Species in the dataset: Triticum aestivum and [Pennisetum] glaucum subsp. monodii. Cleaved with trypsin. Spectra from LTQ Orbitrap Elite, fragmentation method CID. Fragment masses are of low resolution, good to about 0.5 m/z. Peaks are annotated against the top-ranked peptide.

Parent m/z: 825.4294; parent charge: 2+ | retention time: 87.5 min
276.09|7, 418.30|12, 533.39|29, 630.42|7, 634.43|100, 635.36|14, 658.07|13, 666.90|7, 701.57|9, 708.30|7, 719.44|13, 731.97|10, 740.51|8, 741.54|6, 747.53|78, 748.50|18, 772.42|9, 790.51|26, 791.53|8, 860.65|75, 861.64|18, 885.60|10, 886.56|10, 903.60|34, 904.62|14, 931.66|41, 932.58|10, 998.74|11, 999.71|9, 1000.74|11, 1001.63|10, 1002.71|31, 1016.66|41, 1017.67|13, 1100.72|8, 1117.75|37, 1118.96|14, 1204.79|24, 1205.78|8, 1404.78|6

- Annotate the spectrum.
  418.30 → y4
634.43 → y6
747.53 → y7
860.65 → y8
931.66 → y9
1002.71 → y10
1117.75 → y11
1204.79 → y12
666.90 → y13++
740.51 → y14++
719.44 → b7
790.51 → b8
903.60 → b9
1016.66 → b10
1404.78 → b14
658.07 → y13-H2O++
630.42 → b6-H2O
701.57 → b7-H2O
772.42 → b8-H2O
885.60 → b9-H2O
886.56 → b9-NH3
998.74 → b10-H2O
533.39 → y5 or b5
635.36 → y6 13C
748.50 → y7 13C
791.53 → b8 13C
861.64 → y8 13C
904.62 → b9 13C
932.58 → y9 13C
999.71 → b10-H2O 13C
1017.67 → b10 13C
1205.78 → y12 13C

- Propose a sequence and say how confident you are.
  GLFQSDAALITDTAAR
Assignment confidence: 0.99
Could also be: none